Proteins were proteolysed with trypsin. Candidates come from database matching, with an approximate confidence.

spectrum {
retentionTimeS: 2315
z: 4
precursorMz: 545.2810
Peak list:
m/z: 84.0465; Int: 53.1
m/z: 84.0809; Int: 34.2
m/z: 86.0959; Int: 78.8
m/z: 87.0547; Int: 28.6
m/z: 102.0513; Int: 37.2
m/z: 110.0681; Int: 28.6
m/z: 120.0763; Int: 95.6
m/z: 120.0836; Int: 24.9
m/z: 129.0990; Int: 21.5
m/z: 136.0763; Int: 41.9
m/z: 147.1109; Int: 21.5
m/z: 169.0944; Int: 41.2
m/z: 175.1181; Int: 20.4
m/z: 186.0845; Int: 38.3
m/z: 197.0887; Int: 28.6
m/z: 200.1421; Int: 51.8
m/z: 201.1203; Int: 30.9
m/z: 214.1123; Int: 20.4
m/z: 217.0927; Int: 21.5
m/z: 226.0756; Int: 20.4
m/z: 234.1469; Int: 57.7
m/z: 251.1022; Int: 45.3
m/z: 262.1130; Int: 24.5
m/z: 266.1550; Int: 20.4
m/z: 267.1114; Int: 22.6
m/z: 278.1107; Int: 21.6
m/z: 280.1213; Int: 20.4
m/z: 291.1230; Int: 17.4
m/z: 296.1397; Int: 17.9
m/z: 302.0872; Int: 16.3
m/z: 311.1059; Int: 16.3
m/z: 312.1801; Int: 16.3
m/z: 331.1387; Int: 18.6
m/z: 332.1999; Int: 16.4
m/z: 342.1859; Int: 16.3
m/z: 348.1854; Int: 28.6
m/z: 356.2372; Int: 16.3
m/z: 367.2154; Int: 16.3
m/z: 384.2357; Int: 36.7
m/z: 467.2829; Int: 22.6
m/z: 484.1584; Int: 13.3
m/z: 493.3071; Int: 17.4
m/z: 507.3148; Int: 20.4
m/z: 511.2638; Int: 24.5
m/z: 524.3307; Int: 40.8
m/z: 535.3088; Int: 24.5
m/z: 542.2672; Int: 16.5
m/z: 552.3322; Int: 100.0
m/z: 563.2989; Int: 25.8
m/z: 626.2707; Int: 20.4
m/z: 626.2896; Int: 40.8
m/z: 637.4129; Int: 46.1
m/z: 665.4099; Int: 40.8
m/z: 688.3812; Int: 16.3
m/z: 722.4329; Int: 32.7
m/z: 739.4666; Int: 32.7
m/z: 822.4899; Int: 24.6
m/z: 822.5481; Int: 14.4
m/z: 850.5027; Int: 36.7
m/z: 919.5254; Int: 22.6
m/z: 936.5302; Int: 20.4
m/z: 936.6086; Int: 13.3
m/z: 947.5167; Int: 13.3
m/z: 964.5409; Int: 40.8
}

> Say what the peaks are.
imm(E-H2O) 84.05; imm(K-NH3) 84.08; imm(L/I) 86.10; a1 87.05; imm(F) 120.08; imm(Y) 136.08; y1 147.11; a2 200.14; y2 234.15; y3 348.19; a3 356.24; b3-NH3 367.22; b3 384.24; y4 511.26; a5 524.33; b5-NH3 535.31; b5 552.33; y5 626.27; a6 637.41; b6 665.41; b7 722.43; a8 822.49; b8 850.50; a9 936.53; b9-NH3 947.52; b9 964.54

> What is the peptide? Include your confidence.
NLRPAIGQNVEFNVDYNSK
Posterior probability: 0.99

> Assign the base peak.
Peak at m/z 552.3322, assigned b5: the first 5 residues (NLRPA), charge 1+.

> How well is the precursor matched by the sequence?
The expected m/z is 545.2789, making the error +3.8 ppm.

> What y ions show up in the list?
y1, y2, y3, y4 and y5.